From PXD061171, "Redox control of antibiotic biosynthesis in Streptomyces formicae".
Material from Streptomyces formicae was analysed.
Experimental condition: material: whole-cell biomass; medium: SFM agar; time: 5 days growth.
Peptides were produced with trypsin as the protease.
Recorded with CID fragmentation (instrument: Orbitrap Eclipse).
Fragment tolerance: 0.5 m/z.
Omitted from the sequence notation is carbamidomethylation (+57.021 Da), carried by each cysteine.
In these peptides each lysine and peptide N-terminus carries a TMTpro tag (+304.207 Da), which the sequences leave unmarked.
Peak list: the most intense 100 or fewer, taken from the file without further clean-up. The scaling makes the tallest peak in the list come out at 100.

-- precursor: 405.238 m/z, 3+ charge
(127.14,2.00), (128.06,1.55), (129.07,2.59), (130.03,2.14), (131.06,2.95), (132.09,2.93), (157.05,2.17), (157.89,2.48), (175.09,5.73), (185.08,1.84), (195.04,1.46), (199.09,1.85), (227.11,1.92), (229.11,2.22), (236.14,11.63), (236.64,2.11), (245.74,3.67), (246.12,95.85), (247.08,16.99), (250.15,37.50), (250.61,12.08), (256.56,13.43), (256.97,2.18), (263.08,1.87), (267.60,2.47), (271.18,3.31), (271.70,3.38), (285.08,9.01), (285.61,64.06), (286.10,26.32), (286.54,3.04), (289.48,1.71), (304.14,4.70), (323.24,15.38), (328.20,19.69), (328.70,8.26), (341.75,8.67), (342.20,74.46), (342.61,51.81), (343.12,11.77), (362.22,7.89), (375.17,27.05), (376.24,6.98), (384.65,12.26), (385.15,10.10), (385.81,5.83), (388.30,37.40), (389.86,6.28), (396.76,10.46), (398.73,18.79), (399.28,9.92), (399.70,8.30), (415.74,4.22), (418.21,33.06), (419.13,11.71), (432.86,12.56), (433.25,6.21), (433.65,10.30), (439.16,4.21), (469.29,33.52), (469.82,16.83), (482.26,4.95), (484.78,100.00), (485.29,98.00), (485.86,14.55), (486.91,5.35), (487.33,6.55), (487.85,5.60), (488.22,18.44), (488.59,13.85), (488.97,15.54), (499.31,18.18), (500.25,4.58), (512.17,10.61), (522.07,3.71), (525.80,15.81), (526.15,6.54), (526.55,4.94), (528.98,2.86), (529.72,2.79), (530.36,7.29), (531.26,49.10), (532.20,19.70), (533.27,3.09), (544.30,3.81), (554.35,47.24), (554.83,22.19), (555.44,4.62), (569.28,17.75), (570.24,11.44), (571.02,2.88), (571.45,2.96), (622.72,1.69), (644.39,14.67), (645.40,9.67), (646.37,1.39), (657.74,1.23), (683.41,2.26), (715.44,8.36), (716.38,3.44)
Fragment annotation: 175.09 is y1, 246.12 is y2, 250.15 is b2++, 285.61 is b3++, 342.20 is b4++, 362.22 is b1, 398.73 is b5++, 418.21 is y4, 419.13 is y4 isotope, 484.78 is b7++, 499.31 is b2, 500.25 is b2 isotope, 531.26 is y5, 532.20 is y5 isotope, 644.39 is y6, 683.41 is b4, 715.44 is y7, 716.38 is y7 isotope
Putative IDs:
#1 GHALLGDAR - 99%
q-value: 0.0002 | Order not shown by the fragments: G6-D7